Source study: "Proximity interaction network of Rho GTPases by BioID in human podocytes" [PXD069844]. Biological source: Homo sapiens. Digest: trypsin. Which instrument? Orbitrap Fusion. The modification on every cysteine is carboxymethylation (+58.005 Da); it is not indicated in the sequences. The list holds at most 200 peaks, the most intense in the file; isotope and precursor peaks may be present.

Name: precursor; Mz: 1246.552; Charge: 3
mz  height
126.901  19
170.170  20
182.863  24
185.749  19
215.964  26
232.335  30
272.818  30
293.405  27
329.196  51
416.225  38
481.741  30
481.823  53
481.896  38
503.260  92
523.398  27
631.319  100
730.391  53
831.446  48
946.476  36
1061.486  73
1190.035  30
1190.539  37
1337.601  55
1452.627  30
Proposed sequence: LDQEGDDVQTAAEEVLADGDTLDFEDDTVQSSGPR (strong, 90%)
Modifications: none | Formula: C153H237N41O68 | Calculated mass: 3736.6348 Da | Cleavages seen: 10 of 34 | Protein: Leucine-rich repeat flightless-interacting protein 1 (LRRFIP1, Q32MZ4) | Protein positions: 656-690 | Precursor neutral mass: 3736.634 Da
Peak annotations:
- 329.196: y_3
- 416.225: y_4
- 503.260: y_5
- 631.319: y_6
- 730.391: y_7
- 831.446: y_8
- 946.476: y_9
- 1061.486: y_10
- 1337.601: y_12
- 1452.627: y_13